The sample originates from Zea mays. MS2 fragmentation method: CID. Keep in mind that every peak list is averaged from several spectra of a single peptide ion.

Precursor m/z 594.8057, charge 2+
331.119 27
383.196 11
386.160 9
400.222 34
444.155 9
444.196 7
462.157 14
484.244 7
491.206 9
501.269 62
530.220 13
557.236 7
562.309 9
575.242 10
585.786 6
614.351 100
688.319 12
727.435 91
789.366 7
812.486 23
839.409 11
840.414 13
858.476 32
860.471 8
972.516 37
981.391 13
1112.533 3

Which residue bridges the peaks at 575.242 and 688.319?
Spacing 113.077 -> leucine or isoleucine (L/I), residue mass 113.084.

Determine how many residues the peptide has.
Its length is 10 residues.

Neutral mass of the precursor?
Using (m/z − 1.00728) × 2, the mass is 1187.597 Da.

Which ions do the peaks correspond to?
b3 331.119 | y3-NH3 383.196 | y3 400.222 | b4-H2O 444.155 | b4 462.157 | y4-NH3 484.244 | y4 501.269 | b5-H2O 557.236 | b5 575.242 | prec-H2O^2 585.786 | y5 614.351 | b6 688.319 | y6 727.435 | b7 789.366 | y7 858.476 | y8 972.516

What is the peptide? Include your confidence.
SENMLLTPQR
Estimated probability: 99%
Also possible: n/a